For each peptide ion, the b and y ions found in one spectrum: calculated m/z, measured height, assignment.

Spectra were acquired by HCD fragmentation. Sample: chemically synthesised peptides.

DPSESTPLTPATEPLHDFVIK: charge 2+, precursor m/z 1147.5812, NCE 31
147.113 3 y1
213.087 11 b2
260.197 7 y2
300.119 14 b3
359.265 3 y3
429.162 24 b4
506.334 8 y4
516.194 12 b5
617.241 24 b6
621.361 7 y5
683.872 11 y12(2+)
734.396 8 y13(2+)
758.420 11 y6
827.378 8 b8
839.464 15 y15(2+)
889.988 4 y16(2+)
928.426 13 b9
933.504 2 y17(2+)
968.556 35 y8
1090.068 10 y20(2+)
1097.599 7 y9
1198.647 8 y10
1269.684 5 y11
1366.737 100 y12
1467.784 16 y13
1580.868 4 y14
1677.921 58 y15
1778.969 5 y16
1866.001 4 y17

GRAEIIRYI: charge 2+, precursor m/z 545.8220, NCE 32
132.102 16 y1
214.130 21 b2
295.165 26 y2
398.743 100 b7(2+)
414.210 32 b4
451.266 16 y3
480.275 16 b8(2+)
517.311 11 y8(2+)
527.294 53 b5
564.350 32 y4
640.378 37 b6
677.434 47 y5
806.477 37 y6
877.514 89 y7

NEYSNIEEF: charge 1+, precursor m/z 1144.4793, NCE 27
166.086 7 y1
244.093 50 b2
295.129 3 y2
407.156 72 b3
424.171 7 y3
494.188 23 b4
537.255 4 y4
608.231 30 b5
651.298 3 y5
721.315 100 b6
738.330 2 y6
850.358 20 b7
901.394 4 y7
979.400 13 b8

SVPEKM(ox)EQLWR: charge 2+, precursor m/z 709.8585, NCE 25
175.119 2 y1
187.108 3 b2
503.761 3 y7(2+)
616.808 100 y9(2+)
878.419 3 y6
1006.514 2 y7
1232.609 7 y9

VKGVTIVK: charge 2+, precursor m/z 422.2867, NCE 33
147.113 25 y1
228.171 10 b2
246.181 25 y2
285.192 4 b3
359.265 8 y3
372.753 35 y7(2+)
384.261 2 b4
460.313 14 y4
485.308 4 b5
559.381 5 y5
598.392 14 b6
616.403 100 y6
744.498 23 y7

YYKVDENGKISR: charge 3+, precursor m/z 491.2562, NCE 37
175.119 91 y1
262.151 33 y2
280.679 8 y5(2+)
337.701 11 y6(2+)
375.235 67 y3
402.222 8 y7(2+)
459.736 33 y8(2+)
503.330 13 y4
509.270 21 y9(2+)
554.297 9 b4
560.352 42 y5
573.317 45 y10(2+)
674.394 43 y6
803.437 42 y7
918.464 100 y8
1017.532 70 y9